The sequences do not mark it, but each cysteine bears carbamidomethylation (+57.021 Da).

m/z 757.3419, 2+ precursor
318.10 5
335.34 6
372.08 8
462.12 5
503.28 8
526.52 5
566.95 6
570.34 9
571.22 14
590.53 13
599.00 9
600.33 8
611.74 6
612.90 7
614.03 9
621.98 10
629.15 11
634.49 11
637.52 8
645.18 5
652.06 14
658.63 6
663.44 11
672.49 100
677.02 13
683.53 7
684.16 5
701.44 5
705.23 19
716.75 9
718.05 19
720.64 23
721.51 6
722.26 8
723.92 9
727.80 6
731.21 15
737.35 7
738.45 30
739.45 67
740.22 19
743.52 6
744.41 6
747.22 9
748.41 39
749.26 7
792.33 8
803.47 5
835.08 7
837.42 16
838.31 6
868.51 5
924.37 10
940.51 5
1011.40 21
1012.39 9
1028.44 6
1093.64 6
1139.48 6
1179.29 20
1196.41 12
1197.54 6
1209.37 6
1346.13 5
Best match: AVFGQSSDGGDSATSK, probability 0.99
Modifications: none | Theoretical neutral mass: 1512.6692 Da | Precursor mass error: +0.0 ppm | Species: Ceratopteris richardii
Identified fragments: y3 at 335.34 | y8 at 722.26 | y9 at 837.42 | y10 at 924.37 | y11 at 1011.40 | y12 at 1139.48 | y12^2 at 570.34 | y13 at 1196.41 | y13^2 at 599.00 | y14^2 at 672.49 | b5 at 503.28 | b8 at 792.33 | b13 at 1179.29 | y8-NH3 at 705.23 | y14-H2O^2 at 663.44 | parent-H2O^2 at 748.41 | y9 iso1 at 838.31 | y11 iso1 at 1012.39 | y13 iso1 at 1197.54

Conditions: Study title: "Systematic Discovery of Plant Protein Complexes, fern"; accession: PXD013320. Species sampled: Ceratopteris richardii. Conditions of this sample: run type: fraction series; material: frond extract; extract: native extract, size exclusion chromatography. Digest: trypsin. Recorded on Orbitrap Fusion. Fragment tolerance: 0.5 m/z.